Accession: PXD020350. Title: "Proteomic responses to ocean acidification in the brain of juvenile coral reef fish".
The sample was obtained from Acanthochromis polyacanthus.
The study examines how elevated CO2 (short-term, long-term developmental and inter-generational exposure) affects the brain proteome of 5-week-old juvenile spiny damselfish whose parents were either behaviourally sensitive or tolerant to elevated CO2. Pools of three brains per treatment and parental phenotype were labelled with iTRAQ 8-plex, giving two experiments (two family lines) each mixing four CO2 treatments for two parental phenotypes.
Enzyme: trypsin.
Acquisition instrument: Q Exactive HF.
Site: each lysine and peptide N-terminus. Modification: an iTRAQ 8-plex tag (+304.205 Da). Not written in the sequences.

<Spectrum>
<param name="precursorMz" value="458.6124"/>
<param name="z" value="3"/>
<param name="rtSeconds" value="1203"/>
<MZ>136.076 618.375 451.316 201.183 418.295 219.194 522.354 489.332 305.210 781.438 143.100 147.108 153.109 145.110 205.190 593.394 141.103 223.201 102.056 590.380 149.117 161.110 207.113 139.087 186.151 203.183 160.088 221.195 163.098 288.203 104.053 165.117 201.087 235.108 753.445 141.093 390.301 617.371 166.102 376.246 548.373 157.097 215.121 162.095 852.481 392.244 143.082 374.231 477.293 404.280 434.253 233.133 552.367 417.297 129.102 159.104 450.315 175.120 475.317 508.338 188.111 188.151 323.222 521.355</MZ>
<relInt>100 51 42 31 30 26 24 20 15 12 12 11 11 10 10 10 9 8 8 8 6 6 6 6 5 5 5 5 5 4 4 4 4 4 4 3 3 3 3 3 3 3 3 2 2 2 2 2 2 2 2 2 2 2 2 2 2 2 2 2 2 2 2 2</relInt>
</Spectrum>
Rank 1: LAEYAAK (prob. 0.99)
Elemental formula: C49[13C]14H104N14[15N]2O17
Theoretical neutral mass: 1372.8176 Da
Backbone bonds with an ion: 6 of 6
Precursor neutral mass: 1372.815 Da
Identified fragments: immonium E (102.056), immonium Y (136.076), int(AA) (143.082), int(AE) (201.087), int(YA-CO) (207.113), int(YA) (235.108), cleaved tag (305.210), a1 (390.301), b1 (418.295), y1 (451.316), b2 (489.332), y2 (522.354), a3 (590.380), y3 (593.394), b3 (618.375), a4 (753.445), b4 (781.438), b5 (852.481)